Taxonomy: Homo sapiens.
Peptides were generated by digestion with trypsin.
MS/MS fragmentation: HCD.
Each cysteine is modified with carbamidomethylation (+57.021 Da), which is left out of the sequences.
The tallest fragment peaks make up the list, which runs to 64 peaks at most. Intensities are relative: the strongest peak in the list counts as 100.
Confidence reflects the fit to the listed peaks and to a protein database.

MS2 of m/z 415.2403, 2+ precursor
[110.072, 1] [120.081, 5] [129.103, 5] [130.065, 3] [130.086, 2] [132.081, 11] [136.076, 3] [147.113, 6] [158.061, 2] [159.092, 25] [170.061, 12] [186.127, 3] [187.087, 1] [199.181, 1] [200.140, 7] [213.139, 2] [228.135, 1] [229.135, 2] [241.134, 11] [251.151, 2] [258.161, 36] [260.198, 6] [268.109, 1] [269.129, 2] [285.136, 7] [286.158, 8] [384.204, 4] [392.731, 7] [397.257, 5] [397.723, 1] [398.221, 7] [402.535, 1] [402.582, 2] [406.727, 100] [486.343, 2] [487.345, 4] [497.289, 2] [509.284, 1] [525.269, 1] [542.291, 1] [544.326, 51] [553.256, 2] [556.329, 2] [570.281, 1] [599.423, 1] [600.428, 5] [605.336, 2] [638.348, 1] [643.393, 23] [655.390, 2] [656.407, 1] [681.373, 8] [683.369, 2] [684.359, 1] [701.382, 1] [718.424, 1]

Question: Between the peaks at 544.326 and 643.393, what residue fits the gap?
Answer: It works out to 99.067, which fits valine (V) (residue mass 99.068).

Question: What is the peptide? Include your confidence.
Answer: WVFHLK 0.98

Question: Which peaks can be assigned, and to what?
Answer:
y1 +K	147.113
y2 +L	260.198
y3 +H	397.257
y4 +F	544.326
y5 +V	643.393
b2 +WV	286.158
b4 +FH	570.281
b5 +L	683.369
y1-H2O	129.103
y1-NH3	130.086
a2	258.161
a4	542.291
precursor-NH3 2+	406.727
HL internal	251.151
FH internal	285.136
VFH internal	384.204
FHL internal	398.221
VFHL internal	497.289
imm. H	110.072
imm. F	120.081
imm. W	159.092

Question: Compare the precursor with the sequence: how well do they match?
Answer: The calculated m/z equals 415.2396; accordingly, the error equals +1.7 ppm.

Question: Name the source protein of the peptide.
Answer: Volume-regulated anion channel subunit LRRC8B (LRRC8B, Q6P9F7), residues 505 to 510.

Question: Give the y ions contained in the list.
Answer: y1, y2, y3, y4 and y5.

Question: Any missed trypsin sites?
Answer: No.